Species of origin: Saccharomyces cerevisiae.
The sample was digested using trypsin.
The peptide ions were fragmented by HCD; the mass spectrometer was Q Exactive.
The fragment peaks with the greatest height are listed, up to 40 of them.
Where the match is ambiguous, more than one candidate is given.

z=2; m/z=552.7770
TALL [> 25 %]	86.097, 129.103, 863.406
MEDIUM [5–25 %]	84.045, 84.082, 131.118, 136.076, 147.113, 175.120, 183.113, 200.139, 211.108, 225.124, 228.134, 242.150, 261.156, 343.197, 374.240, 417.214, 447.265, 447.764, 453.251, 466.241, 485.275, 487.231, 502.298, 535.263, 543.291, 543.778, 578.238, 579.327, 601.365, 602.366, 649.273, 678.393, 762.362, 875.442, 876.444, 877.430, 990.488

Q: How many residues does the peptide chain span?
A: Number of residues: 9.

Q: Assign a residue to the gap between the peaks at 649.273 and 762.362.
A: Subtraction gives 113.089, which matches the residue mass of leucine or isoleucine (L/I) (113.084).

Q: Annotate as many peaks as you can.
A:
* 175.120 = y1+ +R
* 578.238 = y4+ +ENC[Carbamidomethyl]
* 649.273 = y5+ +A
* 762.362 = y6+ +L
* 863.406 = y7+ +T
* 242.150 = b2+ +LQ
* 343.197 = b3+ +T
* 487.231 = y8-H2O++
* 225.124 = b2-NH3+
* 543.778 = prec-H2O++
* 84.045 = immonium E-H2O
* 86.097 = immonium L/I

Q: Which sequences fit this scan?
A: LQTLAENC[Carbamidomethyl]R (confidence 99%)